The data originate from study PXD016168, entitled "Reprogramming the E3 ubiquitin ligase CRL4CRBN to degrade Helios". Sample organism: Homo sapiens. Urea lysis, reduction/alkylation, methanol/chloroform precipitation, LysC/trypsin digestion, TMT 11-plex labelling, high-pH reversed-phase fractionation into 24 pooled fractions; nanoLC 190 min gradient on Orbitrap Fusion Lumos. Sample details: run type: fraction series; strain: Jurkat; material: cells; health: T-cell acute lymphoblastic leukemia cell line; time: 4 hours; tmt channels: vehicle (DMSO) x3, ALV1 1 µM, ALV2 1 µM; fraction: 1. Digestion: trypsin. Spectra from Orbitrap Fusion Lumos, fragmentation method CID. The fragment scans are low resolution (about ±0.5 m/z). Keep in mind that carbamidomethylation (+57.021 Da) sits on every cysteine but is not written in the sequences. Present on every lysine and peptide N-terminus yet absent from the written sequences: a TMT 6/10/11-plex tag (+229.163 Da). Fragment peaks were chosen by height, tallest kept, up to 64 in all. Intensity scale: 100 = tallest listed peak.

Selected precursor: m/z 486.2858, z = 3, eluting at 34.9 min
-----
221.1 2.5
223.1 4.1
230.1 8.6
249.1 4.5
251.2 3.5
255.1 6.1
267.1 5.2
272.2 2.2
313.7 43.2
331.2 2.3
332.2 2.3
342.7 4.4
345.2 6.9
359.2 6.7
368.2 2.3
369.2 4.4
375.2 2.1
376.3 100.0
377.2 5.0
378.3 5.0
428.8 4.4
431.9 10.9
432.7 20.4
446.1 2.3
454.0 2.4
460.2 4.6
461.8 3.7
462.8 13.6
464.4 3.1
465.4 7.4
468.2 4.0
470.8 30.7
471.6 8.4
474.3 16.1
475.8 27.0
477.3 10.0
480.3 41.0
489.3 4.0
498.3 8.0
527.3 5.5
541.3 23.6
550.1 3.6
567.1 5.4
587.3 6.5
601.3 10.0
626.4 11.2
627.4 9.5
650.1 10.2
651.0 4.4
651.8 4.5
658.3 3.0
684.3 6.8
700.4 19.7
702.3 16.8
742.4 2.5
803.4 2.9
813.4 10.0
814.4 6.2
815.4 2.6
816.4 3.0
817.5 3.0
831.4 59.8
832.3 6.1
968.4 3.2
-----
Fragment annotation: y1+ (376.3), y2+ (489.3), y3+ (626.4), y3++ (313.7), y4++ (378.3), y5++ (428.8), b1+ (359.2), b3+ (601.3), b4+ (702.3), b5+ (831.4), b6+ (968.4), b4-H2O+ (684.3), b5-H2O+ (813.4), b6-H2O++ (475.8), a1+ (331.2), a2+ (460.2), prec-H2O+++ (480.3), y1+ M+1 (377.2), b5-H2O+ M+1 (814.4), b5+ M+1 (832.3)
Call: EELTEHIK (confident)
Modifications: only the fixed ones; Theoretical neutral mass: 1455.8339 Da; Error: +1.2 ppm; Backbone bonds with an ion: 6 of 7; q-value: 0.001; Neutral mass: 1455.836 Da; Stretches of unproven order: E2-L3